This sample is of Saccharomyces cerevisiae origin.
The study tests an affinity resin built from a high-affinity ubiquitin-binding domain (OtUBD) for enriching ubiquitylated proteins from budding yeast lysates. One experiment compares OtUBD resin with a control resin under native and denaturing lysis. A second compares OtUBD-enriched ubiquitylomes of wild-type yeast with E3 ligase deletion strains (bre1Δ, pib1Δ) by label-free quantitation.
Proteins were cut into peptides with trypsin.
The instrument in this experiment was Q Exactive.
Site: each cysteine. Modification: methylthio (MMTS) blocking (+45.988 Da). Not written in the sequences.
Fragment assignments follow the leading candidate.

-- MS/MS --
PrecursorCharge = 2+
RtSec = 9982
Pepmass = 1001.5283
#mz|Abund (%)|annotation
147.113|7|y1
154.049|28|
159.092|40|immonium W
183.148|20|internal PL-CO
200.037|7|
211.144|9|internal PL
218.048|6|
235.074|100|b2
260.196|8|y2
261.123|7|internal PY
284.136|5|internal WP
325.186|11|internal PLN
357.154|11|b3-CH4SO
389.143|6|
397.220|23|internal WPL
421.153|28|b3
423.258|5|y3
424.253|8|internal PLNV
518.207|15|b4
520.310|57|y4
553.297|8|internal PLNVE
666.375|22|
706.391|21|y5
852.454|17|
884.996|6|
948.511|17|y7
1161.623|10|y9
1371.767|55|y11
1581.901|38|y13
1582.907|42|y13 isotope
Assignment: SM[+15.9949]WPLPLNVELWPYIK
Reliability: secure, 99%
Precursor mass error: -0.7 ppm
Matched intensity: 86%
Bonds covered: 11 of 15
Species: Saccharomyces cerevisiae